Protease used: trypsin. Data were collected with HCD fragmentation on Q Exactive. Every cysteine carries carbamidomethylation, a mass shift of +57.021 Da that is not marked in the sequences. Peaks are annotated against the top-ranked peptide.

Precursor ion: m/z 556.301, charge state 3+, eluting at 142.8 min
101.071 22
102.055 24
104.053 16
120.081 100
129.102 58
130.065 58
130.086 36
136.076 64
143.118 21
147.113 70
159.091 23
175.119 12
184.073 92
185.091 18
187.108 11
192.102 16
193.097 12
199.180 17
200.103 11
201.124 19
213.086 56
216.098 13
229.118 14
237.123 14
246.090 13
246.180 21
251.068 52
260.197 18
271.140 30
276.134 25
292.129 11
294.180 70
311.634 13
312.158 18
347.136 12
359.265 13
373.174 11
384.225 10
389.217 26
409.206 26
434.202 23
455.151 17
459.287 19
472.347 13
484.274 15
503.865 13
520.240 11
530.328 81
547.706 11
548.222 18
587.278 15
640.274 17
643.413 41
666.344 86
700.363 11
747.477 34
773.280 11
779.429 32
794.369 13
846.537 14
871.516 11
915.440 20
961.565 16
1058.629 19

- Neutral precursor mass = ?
  1665.881 Da, found by subtracting 1.00728 from the m/z and multiplying the difference by 3.

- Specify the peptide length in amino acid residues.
  It contains 15 residues.

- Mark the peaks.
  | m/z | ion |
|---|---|
| 147.113 | y1 +K |
| 246.180 | y2 +V |
| 359.265 | y3 +I |
| 472.347 | y4 +I |
| 747.477 | y6 +FQ |
| 846.537 | y7 +V |
| 961.565 | y8 +D |
| 1058.629 | y9 +P |
| 129.102 | y1-18 |
| 130.086 | y1-17 |
| 237.123 | a2 |
| 216.098 | TGG internal |
| 246.090 | GGM internal |
| 347.136 | TGGM internal |
| 389.217 | FQI internal |
| 587.278 | PDVFQ internal |
| 700.363 | PDVFQI internal |
| 101.071 | imm(Q) |
| 104.053 | imm(M) |
| 120.081 | imm(F) |
| 136.076 | imm(Y) |

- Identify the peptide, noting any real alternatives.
  YTGGMVPDVFQIIVK
ID confidence: 0.99

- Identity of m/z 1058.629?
  At m/z 1058.629: y9, corresponding to the last 9 residues (PDVFQIIVK), charge 1+.

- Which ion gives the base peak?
  Assignment for m/z 120.081: imm(F), i.e. the immonium ion of phenylalanine.

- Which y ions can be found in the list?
  y1, y2, y3, y4, y6, y7, y8 and y9.

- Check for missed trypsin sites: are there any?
  No site was missed.